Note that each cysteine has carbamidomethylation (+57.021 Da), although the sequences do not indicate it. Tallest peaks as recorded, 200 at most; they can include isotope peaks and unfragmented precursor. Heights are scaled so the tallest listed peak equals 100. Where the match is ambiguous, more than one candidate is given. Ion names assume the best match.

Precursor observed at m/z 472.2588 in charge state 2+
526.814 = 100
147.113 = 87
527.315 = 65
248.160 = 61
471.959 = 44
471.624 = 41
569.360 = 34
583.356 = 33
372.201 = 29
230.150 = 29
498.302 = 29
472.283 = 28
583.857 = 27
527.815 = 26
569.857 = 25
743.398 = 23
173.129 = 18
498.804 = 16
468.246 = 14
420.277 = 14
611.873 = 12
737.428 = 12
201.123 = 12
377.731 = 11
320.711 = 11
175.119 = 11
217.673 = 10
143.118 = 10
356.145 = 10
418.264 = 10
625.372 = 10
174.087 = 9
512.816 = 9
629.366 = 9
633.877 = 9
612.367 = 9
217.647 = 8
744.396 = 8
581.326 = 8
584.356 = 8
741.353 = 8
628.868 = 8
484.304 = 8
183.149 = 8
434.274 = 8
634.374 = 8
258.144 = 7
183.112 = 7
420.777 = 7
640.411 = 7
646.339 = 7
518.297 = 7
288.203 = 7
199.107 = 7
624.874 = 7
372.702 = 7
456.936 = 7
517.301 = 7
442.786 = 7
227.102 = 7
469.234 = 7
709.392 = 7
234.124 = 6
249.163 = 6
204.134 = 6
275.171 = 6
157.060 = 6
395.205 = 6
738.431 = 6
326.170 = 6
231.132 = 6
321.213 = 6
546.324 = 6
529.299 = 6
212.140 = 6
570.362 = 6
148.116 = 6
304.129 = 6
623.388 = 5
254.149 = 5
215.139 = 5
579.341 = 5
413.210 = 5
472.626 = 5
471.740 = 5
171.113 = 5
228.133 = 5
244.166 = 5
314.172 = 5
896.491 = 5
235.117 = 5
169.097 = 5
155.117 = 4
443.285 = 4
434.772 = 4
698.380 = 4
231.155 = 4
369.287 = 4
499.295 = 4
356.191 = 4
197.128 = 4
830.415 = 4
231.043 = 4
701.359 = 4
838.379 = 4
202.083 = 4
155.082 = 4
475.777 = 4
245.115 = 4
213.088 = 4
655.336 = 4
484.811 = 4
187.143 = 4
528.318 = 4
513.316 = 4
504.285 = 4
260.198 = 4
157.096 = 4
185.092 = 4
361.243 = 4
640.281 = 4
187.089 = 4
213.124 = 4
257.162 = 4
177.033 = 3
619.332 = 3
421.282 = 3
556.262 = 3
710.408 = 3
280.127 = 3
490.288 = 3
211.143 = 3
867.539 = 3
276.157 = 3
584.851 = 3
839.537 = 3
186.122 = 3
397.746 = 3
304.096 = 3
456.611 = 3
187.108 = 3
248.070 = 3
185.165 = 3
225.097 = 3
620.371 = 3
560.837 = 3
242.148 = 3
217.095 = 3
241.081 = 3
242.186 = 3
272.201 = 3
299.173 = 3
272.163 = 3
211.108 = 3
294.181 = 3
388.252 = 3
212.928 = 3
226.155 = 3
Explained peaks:
147.11 → y1 +K
275.17 → y2 +Q
388.25 → y3 +I
517.30 → y4 +E
646.34 → y5 +E
743.40 → y6 +P
372.20 → y6++
830.42 → y7 +S
201.12 → b2 +LS
556.26 → b5 +PEE
257.16 → y2-H2O
258.14 → y2-NH3
183.11 → b2-H2O
173.13 → a2
356.15 → PEE internal
148.12 → y1 13C
372.70 → y6++ 13C
744.40 → y6 13C
Proposed peptide: LSPEEIQK
Est. probability: 99%
Error: +0.9 ppm | Explained intensity: 17% | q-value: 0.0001 | Protein match: Mitochondria-associated granulocyte macrophage CSF-signaling molecule (PAM16, F2Z4I9) | Position in protein: 100-107

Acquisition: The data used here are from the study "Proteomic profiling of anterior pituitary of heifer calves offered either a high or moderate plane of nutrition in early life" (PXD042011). Origin (species): Bos taurus. Enzymatic digestion was performed using trypsin. The mass spectrometer used was Q Exactive HF, with HCD as the fragmentation method.